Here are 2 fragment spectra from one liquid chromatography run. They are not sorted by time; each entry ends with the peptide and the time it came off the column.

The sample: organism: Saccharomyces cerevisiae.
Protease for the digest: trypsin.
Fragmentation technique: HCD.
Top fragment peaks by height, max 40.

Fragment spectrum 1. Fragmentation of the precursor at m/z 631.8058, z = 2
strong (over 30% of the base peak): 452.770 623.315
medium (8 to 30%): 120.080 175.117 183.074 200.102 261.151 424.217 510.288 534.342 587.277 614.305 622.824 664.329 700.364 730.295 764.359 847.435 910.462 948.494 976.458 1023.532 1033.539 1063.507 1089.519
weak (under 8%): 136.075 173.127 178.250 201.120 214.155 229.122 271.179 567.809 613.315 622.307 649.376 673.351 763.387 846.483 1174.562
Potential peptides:
1. AQDTFIYYGGK 0.99
Peak labels:
ion	m/z
F immonium	120.08
Y immonium	136.08
b2-NH3	183.07
b2	200.10
y3	261.15
y4	424.22
y5	587.28
y6	700.36
y7	847.44
y8	948.49
y9	1063.51
Retention time: 77.9 min

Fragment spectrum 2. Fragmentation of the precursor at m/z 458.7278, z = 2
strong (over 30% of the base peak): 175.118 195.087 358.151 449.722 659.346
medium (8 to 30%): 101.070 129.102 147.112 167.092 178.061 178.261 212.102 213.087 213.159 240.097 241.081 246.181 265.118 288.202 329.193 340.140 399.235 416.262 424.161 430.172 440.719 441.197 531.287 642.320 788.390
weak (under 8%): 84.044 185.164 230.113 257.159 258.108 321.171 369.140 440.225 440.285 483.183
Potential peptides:
1. QEQDQIR 0.99
Peak labels:
ion	m/z
E-H2O immonium	84.04
a1	101.07
y1	175.12
a2	230.11
b2-H2O	240.10
b2-NH3	241.08
b2	258.11
y2	288.20
y5-H2O^2	321.17
b3-NH3	369.14
y3-NH3	399.24
y3	416.26
precursor-H2O^2	449.72
b4-H2O	483.18
y4	531.29
y5-NH3	642.32
y5	659.35
y6	788.39
Retention time: 39.8 min